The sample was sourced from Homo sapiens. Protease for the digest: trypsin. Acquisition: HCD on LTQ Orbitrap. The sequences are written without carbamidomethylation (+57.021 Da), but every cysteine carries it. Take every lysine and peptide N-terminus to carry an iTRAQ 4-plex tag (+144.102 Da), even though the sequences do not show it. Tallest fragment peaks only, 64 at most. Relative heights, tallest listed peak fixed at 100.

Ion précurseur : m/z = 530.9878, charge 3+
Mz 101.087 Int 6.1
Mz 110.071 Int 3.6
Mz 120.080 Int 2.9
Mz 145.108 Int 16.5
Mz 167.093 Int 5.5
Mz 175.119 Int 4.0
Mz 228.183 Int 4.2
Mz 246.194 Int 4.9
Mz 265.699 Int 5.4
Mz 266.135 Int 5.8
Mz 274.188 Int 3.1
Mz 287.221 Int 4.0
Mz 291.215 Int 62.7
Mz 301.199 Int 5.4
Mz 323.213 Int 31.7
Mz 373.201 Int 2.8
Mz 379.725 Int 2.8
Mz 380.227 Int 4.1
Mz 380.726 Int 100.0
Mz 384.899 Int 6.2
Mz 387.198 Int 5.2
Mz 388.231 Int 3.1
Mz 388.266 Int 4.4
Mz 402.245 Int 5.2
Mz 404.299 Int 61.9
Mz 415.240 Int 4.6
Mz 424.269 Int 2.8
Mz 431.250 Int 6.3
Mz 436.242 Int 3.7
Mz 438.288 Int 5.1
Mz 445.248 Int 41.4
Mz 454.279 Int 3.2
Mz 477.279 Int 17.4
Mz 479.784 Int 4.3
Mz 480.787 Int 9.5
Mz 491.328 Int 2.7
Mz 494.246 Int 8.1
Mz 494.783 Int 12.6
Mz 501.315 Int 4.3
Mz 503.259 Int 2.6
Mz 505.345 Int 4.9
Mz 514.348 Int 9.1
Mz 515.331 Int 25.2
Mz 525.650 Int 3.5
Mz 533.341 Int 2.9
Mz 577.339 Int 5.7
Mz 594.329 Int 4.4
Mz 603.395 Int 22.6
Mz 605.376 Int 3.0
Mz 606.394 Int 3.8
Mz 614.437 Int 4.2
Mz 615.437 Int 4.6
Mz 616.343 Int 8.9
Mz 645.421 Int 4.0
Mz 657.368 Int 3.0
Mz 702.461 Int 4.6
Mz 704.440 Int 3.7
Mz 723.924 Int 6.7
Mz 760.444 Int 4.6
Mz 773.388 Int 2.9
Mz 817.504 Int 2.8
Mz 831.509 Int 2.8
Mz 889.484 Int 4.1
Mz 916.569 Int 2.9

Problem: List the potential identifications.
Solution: LKDDEVAQLK (prob. 0.99)

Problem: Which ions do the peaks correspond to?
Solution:
intact tag: 145.108
b2++: 265.699
y1-NH3: 274.188
y1: 291.215
b3++: 323.213
b4++: 380.726
KD internal: 388.231
y2: 404.299
b5-H2O++: 436.242
b5++: 445.248
b6++: 494.783
KDD internal: 503.259
y3-H2O: 514.348
y3-NH3: 515.331
b8++: 594.329
y4: 603.395
b3: 645.421
y5: 702.461
b4: 760.444
y6: 831.509
b5: 889.484

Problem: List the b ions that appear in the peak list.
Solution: b2, b3, b4, b5, b6 and b8.

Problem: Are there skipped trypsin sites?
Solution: The peptide has 1, after K2.

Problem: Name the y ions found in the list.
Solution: y1, y2, y4, y5 and y6.